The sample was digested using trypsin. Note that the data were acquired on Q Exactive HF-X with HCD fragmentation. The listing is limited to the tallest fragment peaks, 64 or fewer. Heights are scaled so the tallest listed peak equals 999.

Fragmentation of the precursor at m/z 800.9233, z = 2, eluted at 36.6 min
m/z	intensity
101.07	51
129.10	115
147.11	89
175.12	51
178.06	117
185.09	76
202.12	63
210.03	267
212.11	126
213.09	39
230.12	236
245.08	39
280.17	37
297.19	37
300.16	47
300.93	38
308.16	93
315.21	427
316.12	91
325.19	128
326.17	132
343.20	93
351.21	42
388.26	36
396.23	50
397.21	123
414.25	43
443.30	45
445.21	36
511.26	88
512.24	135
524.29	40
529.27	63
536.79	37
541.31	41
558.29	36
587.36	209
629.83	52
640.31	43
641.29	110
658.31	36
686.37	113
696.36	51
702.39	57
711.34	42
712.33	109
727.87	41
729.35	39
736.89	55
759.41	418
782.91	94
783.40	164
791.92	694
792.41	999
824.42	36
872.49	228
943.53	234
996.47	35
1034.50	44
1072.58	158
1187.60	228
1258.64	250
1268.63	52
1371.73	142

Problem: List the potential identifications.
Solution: QTLADEALGDGSKPAK - 0.99

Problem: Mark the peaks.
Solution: a1 = 101.07, y1-H2O = 129.10, y1 = 147.11, a2 = 202.12, b2-H2O = 212.11, b2-NH3 = 213.09, b2 = 230.12, internal-DE = 245.08, y3-H2O = 297.19, internal-LAD = 300.16, y3 = 315.21, internal-ADE = 316.12, b3-H2O = 325.19, b3-NH3 = 326.17, b3 = 343.20, b4-NH3 = 397.21, y4 = 443.30, b5-H2O = 511.26, b5-NH3 = 512.24, b5 = 529.27, y11^2 = 536.79, y6 = 587.36, y13^2 = 629.83, b6-H2O = 640.31, b6-NH3 = 641.29, b6 = 658.31, y14^2 = 686.37, y7 = 702.39, b7-H2O = 711.34, b7-NH3 = 712.33, b15^2 = 727.87, b7 = 729.35, y15^2 = 736.89, y8 = 759.41, precursor-H2O^2 = 791.92, precursor-NH3^2 = 792.41, b8-H2O = 824.42, y9 = 872.49, y10 = 943.53, b10-H2O = 996.47, y11 = 1072.58, y12 = 1187.60, y13 = 1258.64, b13-H2O = 1268.63, y14 = 1371.73

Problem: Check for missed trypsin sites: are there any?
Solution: The peptide contains none.